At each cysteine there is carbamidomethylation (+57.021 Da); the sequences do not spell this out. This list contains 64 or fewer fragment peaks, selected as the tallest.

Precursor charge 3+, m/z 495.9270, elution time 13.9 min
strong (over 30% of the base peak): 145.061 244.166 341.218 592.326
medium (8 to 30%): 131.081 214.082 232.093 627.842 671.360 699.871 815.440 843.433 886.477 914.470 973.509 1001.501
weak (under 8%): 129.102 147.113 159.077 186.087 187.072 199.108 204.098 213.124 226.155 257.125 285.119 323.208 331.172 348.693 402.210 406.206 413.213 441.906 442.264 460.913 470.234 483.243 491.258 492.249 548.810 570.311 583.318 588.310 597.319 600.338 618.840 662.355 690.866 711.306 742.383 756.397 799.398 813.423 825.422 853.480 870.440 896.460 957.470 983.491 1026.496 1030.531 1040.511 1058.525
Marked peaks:
| m/z | ion |
|---|---|
| 147.113 | y_1 +K |
| 244.166 | y_2 +P |
| 341.218 | y_3 +P |
| 442.264 | y_4 +T |
| 600.338 | y_6 +SA |
| 853.480 | y_9 +PGV |
| 548.810 | y_11 2+ +SR |
| 592.326 | y_12 2+ +S |
| 627.842 | y_13 2+ +A |
| 671.360 | y_14 2+ +S |
| 699.871 | y_15 2+ +G |
| 145.061 | b_2 +SG |
| 232.093 | b_3 +S |
| 129.102 | y_1-H2O |
| 226.155 | y_2-H2O |
| 323.208 | y_3-H2O |
| 213.124 | y_4-NH3 2+ |
| 618.840 | y_13-H2O 2+ |
| 662.355 | y_14-H2O 2+ |
| 690.866 | y_15-H2O 2+ |
| 214.082 | b_3-H2O |
| 285.119 | b_4-H2O |
| 1026.496 | b_12-H2O |
| 204.098 | a_3 |
| 131.081 | internal SA-CO |
| 159.077 | internal SA |
| 199.108 | internal TP |
| 331.172 | internal SSR |
| 402.210 | internal ASSR |
Proposed sequence: SGSASSRPGVSATPPK
Posterior probability: 99%
Close rivals: none in contention
Elemental formula: C61H104N20O23; Calculated monoisotopic mass: 1484.7583 Da; Precursor mass error: +0.6 ppm; Protein match: Microtubule-associated protein 1S (MAP1S, Q66K74); Location: 929-944; Precursor neutral mass: 1484.759 Da; Residues whose order the peaks leave open: S6-R7, P8-V10, S11-A12

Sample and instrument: Sample from Homo sapiens. Sample conditions: clinical group: histologically normal; time: adult; material: CD4+ T cells; extract: basic reversed-phase peptide fractionation; method: basic reversed-phase fractionation, LTQ Orbitrap Elite; fraction: 09. Fragmented by HCD.